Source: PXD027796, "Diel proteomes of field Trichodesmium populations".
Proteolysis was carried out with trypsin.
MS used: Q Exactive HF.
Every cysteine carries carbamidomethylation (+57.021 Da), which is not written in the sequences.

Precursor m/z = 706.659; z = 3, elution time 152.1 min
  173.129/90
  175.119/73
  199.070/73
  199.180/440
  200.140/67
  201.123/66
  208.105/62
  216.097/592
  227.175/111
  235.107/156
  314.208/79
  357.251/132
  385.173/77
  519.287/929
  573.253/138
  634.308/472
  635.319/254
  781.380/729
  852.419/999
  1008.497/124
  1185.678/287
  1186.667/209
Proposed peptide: SQIDESSFTDGVAFDGSSIR, strong, 90%
Chemical formula: C89H136N24O36 | Intensity explained: 72% | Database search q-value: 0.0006 | Precursor neutral mass: 2116.955 Da
What each peak is:
int SI-28: 173.129
y1: 175.119
b2-17: 199.070
int SI: 201.123
b2: 216.097
int SF: 235.107
y5: 519.287
b5: 573.253
y6: 634.308
y7: 781.380
y8: 852.419
y10: 1008.497